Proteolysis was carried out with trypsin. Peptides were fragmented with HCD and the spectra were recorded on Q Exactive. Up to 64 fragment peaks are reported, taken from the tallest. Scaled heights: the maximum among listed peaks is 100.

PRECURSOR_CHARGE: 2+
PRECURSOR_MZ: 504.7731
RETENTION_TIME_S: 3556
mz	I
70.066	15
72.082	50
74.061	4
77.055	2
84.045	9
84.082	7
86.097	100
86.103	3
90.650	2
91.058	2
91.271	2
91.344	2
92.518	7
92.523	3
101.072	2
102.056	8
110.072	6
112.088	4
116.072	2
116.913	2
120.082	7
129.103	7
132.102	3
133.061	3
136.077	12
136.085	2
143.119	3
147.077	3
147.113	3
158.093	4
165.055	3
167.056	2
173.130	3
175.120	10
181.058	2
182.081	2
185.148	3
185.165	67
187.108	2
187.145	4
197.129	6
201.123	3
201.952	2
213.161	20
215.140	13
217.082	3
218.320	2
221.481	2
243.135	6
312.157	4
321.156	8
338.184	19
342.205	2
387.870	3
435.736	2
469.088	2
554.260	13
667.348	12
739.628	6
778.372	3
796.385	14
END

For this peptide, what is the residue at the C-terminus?
It is arginine (R).

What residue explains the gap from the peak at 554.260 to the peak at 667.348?
The gap comes to 113.088. The residue that fits is leucine or isoleucine (L/I), residue mass 113.084.

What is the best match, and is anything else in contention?
VIEISEYR 95%

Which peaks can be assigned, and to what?
- 72.08: imm(V)
- 84.05: imm(E-H2O)
- 86.10: imm(L/I)
- 102.06: imm(E)
- 112.09: imm(R-NH3)
- 136.08: imm(Y)
- 158.09: y1-NH3+
- 173.13: int IS-CO
- 175.12: y1+
- 185.17: a2+
- 201.12: int IS
- 213.16: b2+
- 215.14: int IE-CO
- 217.08: int SE
- 243.14: int IE
- 321.16: y2-NH3+
- 338.18: y2+
- 342.21: b3+
- 554.26: y4+
- 667.35: y5+
- 778.37: y6-H2O+
- 796.39: y6+

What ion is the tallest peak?
Peak m/z 86.097 -> imm(L/I): the immonium ion of leucine or isoleucine.